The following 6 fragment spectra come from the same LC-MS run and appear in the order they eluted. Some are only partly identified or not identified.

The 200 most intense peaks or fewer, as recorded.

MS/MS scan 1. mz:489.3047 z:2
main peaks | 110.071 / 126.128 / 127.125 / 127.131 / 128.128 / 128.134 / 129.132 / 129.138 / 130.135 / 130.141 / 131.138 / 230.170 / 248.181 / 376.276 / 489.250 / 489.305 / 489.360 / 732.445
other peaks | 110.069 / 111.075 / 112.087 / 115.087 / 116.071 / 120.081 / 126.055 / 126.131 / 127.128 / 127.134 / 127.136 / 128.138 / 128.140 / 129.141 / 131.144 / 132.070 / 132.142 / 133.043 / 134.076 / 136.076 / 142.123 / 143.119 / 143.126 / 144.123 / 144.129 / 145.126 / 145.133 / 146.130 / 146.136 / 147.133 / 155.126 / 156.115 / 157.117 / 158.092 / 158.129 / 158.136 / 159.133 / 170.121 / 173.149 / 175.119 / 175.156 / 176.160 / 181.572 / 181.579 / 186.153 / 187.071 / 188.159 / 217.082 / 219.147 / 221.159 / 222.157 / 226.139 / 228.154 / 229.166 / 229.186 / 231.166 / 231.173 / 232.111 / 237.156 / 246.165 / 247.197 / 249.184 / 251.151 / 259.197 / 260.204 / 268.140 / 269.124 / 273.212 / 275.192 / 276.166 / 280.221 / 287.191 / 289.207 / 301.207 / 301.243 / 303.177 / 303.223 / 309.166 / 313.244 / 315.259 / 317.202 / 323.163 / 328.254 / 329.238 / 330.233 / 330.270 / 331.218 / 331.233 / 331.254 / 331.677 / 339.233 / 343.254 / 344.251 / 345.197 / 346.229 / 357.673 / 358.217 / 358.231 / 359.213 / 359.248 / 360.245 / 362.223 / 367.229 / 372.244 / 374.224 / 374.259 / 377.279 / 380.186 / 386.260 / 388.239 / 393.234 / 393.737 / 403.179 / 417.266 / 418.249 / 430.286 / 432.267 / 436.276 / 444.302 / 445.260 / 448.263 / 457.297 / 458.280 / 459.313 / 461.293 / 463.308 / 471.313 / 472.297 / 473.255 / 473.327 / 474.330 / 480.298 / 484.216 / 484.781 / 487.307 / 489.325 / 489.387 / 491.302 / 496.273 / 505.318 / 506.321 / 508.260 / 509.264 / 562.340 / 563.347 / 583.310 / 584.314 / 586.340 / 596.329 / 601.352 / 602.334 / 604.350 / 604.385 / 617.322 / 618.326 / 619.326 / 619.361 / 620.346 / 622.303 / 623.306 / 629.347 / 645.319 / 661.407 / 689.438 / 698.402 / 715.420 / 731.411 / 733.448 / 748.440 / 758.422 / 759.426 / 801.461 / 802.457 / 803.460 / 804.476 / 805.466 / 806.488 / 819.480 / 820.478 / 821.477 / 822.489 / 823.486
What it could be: none found

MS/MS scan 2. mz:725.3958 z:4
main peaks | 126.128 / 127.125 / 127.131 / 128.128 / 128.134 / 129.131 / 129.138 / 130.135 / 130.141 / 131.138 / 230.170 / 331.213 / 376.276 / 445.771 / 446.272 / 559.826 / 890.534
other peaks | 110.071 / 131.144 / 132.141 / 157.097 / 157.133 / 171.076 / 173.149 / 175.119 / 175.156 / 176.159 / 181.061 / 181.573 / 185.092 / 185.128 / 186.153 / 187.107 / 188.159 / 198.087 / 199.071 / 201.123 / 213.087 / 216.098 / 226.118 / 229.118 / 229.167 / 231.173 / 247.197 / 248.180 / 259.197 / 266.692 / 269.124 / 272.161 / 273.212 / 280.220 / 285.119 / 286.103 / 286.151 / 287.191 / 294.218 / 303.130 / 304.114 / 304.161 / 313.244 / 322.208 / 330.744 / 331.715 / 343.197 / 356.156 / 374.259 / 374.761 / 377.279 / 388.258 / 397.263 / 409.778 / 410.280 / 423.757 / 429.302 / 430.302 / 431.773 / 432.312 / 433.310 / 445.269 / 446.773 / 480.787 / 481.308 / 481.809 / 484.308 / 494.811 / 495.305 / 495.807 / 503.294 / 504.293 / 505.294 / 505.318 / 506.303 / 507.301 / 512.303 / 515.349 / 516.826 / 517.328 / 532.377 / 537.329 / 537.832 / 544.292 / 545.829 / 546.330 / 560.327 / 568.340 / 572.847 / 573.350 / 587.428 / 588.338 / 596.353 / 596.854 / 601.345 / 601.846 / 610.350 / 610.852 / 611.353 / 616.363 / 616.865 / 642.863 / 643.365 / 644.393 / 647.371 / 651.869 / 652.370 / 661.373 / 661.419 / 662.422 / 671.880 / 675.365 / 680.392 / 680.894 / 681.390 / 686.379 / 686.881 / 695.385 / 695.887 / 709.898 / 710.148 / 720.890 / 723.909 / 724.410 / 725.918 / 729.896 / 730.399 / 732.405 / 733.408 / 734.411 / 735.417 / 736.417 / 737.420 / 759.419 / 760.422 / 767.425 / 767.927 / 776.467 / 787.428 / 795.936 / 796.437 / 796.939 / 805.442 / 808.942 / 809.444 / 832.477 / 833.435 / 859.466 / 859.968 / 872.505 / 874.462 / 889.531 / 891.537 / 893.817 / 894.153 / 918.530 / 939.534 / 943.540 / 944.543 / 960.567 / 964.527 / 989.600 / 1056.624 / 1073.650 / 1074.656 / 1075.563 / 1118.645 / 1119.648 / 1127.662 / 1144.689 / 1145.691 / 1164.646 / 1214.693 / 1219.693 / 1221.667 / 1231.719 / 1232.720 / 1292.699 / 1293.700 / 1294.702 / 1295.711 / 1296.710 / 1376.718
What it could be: unidentified

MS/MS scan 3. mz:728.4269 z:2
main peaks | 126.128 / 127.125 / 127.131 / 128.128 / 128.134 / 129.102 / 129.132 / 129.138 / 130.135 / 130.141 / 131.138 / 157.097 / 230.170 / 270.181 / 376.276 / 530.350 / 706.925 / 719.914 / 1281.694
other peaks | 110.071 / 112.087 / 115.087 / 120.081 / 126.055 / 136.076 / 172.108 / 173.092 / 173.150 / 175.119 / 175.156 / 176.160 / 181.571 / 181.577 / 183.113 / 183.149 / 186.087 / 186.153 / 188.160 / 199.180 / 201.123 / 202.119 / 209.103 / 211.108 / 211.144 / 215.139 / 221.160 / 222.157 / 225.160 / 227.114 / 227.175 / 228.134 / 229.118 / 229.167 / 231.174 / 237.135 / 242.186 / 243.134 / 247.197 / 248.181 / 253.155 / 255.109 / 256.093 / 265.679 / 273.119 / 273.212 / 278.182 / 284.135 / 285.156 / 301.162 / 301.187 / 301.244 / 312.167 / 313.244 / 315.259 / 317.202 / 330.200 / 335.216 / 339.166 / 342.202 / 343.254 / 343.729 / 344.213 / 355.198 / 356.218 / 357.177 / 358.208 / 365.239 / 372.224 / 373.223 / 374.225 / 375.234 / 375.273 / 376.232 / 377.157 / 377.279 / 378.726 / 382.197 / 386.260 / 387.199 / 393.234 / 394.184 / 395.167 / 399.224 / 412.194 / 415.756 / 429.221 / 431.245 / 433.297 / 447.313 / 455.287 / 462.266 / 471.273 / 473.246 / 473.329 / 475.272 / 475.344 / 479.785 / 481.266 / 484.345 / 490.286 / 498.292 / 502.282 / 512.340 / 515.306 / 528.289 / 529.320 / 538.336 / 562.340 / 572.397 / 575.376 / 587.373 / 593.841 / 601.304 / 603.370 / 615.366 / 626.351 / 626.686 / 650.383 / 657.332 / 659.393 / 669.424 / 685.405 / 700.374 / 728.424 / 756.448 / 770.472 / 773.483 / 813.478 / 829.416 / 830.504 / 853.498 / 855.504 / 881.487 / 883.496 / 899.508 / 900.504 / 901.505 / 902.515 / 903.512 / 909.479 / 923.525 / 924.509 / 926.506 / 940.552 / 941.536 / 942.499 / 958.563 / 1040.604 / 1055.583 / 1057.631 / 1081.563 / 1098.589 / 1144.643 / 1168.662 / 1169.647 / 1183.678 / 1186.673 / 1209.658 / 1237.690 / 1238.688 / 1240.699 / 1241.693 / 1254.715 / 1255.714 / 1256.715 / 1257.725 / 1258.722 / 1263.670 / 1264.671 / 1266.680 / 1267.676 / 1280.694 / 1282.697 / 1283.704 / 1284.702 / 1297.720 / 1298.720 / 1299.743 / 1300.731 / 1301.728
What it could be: no peptide assigned

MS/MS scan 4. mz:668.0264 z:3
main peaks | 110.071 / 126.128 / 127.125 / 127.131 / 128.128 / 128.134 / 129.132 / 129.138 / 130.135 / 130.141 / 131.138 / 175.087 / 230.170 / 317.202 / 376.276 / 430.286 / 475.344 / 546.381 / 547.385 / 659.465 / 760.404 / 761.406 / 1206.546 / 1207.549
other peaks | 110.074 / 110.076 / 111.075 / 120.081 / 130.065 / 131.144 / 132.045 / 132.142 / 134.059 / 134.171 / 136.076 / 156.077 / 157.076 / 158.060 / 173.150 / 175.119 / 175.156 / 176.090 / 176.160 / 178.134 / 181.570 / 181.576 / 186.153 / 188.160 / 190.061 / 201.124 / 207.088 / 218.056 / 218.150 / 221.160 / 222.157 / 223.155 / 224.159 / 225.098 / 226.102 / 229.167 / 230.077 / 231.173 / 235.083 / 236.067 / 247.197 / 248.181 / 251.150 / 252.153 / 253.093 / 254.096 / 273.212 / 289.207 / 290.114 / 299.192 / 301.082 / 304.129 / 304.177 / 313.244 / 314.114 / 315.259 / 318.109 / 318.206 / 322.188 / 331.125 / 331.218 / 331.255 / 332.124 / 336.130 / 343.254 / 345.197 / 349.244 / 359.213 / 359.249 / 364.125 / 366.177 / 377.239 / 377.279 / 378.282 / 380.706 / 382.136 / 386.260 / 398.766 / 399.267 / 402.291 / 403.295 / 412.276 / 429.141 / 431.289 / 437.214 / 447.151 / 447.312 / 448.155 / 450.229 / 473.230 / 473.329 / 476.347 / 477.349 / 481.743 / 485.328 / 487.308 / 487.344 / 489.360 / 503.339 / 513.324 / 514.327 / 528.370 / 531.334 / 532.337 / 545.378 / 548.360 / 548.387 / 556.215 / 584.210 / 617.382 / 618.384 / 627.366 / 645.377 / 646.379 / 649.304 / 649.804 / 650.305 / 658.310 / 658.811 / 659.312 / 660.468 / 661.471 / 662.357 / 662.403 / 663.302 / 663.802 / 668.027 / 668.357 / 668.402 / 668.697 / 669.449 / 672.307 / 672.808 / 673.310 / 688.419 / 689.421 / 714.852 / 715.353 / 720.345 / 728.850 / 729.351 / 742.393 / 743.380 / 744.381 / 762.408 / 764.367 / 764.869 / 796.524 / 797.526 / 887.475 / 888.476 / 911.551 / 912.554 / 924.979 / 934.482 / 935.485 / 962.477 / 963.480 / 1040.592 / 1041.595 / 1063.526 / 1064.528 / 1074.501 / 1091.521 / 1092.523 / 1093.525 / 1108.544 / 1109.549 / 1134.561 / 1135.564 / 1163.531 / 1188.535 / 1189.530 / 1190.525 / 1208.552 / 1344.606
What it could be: no peptide assigned

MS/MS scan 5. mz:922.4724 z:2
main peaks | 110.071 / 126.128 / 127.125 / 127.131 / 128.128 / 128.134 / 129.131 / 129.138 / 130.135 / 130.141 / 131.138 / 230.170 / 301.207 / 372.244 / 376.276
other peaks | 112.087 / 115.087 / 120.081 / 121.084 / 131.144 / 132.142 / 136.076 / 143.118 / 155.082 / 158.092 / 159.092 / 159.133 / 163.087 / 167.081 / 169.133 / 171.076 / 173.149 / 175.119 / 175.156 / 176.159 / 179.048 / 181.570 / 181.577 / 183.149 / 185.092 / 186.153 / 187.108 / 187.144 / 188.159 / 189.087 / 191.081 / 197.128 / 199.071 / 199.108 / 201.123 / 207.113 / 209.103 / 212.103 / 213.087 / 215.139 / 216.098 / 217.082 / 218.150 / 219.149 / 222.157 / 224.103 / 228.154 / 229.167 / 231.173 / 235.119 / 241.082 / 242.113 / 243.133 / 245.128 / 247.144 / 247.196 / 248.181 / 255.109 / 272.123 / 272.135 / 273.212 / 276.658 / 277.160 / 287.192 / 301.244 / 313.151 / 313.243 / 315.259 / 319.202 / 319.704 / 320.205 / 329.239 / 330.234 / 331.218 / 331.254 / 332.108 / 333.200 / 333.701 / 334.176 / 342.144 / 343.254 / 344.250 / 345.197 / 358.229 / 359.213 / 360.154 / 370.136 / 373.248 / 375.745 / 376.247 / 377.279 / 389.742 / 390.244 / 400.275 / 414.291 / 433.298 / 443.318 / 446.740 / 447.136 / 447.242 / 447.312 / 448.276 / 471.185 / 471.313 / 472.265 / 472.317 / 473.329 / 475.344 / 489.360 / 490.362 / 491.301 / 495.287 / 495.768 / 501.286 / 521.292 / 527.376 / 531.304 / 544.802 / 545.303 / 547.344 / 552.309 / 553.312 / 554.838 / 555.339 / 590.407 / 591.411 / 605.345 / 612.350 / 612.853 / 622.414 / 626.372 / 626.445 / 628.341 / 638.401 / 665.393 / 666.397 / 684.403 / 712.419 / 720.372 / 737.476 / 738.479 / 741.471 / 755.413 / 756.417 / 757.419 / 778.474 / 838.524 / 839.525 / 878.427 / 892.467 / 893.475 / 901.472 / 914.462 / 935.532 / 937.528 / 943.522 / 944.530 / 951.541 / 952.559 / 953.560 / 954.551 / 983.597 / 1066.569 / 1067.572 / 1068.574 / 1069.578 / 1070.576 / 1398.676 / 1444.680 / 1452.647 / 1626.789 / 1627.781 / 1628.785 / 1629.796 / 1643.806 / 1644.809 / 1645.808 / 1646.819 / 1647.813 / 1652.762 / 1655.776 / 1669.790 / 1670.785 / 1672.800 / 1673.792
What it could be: none found
Seems to contain ions of: [TMT6plex]-GAHGIIVVYDVTDQESFNNVK[TMT6plex] (3+), giving 358.229 [b2], 376.276 [y1], 475.344 [y2], 495.287 [b3], 552.309 [b4], 665.393 [b5], 778.474 [b6], 937.528 [y6], 1066.569 [y7]

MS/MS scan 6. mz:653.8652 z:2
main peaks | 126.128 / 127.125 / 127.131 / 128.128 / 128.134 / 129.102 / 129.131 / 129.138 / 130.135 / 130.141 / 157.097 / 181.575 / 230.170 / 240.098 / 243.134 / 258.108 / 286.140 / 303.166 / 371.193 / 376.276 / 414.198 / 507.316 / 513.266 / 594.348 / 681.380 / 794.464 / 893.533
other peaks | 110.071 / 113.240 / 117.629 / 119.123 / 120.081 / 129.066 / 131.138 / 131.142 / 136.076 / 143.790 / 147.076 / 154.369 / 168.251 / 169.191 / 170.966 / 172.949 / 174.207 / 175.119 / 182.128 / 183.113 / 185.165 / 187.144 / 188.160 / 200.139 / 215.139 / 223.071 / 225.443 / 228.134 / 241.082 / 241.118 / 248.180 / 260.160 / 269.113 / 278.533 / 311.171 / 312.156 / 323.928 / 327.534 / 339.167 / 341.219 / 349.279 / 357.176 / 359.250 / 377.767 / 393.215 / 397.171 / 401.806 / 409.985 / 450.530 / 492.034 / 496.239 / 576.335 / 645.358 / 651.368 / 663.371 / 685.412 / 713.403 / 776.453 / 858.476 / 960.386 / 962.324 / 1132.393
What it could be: unassigned

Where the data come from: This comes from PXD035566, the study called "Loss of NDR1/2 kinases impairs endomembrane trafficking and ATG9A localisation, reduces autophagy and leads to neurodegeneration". Derived from Mus musculus. Conditions of this sample: strain: C57BL/6J background; material: hippocampus; time: postnatal day 20; extract: total proteome (phospho-enrichment flow-through), high-pH reversed-phase fraction; tmt mix: 5 control and 5 Ndr1/2 double knockout hippocampi; fraction: high-pH fraction 4. Protein cleavage by trypsin. For these measurements the instrument was Orbitrap Eclipse and fragmentation was done by HCD.